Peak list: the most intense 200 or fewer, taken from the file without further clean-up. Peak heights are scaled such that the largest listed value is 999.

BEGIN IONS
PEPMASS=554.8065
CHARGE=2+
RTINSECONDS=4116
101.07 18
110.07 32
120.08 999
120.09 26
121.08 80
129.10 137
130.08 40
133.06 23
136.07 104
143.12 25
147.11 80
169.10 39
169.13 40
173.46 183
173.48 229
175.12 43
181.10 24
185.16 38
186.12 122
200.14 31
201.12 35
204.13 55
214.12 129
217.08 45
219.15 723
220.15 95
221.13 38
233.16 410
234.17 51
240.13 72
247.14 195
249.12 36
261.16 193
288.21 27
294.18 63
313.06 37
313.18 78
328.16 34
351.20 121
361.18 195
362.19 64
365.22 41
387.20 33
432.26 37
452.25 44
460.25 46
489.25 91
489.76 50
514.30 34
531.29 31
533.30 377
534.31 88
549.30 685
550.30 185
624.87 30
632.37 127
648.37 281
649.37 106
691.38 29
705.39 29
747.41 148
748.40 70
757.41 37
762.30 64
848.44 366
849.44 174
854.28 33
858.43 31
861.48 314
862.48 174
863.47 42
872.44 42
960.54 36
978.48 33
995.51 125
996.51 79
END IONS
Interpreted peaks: 147.11 y1, 294.18 y2, 365.22 y3, 533.30 y5, 632.37 y6, 848.44 y8, 995.51 y9, 261.16 b2, 129.10 y1-H2O, 130.08 y1-NH3, 978.48 y9-NH3, 489.25 y9-H2O++, 233.16 a2, 240.13 int PAA, 387.20 int PAAF, 120.08 immonium F, 121.08 immonium F iso1, 234.17 a2 iso1, 489.76 y9-H2O++ iso1, 534.31 y5 iso1, 849.44 y8 iso1, 996.51 y9 iso1
Plausible peptides:
1. IFTDVPAAFK (confidence 0.99)
Mods: none | Molecular formula: C54H81N11O14 | Theoretical neutral mass: 1107.5964 Da | Intensity explained: 41% | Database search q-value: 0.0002 | Precursor neutral mass: 1107.598 Da | Order not shown by the fragments: T3-D4, P6-A7
Likely also present: FVNVVPTFGK, 2+, precursor 554.31. Ions: 204.13 y2, 247.14 b2, 351.20 y3, 361.18 b3, 460.25 b4, 549.30 y5, 648.37 y6, 861.48 y8, 960.54 y9

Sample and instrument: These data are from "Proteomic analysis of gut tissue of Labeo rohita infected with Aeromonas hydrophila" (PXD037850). The analysed material came from Labeo rohita. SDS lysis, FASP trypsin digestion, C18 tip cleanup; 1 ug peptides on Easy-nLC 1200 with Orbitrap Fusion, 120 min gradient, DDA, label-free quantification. Conditions of this sample: material: intestine tissue; treatment: vehicle (PBS injection); time: 48 hours post infection. Digestion enzyme: trypsin. Acquisition details: instrument Orbitrap Fusion, fragmentation HCD.